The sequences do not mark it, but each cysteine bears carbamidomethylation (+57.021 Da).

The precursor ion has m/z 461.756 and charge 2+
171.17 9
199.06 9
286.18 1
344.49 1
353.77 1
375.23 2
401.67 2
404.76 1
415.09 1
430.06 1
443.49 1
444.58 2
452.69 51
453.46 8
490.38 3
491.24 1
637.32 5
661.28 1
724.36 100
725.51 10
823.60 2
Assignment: VVSFDISR
Match confidence: 0.99
Modified residues: none
Theoretical neutral mass: 921.4920 Da
Explained intensity: 90%
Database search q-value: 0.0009
Protein: beta-glucosidase (M408DRAFT_18815, A0A0C3BQT7)
Organism: Serendipita vermifera
Observed mass: 921.497 Da
Order taken from the database: I6-R8
Peaks accounted for: 171.17 a2; 199.06 b2; 286.18 b3; 375.23 y3; 452.69 precursor-H2O++; 490.38 y4; 491.24 y4 isotope; 637.32 y5; 724.36 y6; 725.51 y6 isotope

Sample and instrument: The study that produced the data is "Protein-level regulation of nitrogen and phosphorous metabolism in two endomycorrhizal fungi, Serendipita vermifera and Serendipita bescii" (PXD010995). Biological source: Serendipita vermifera MAFF 305830. Sample conditions: method: 2D LC-MS/MS, LTQ Orbitrap. The proteins were cleaved with trypsin. Fragment m/z values are accurate only to about 0.5.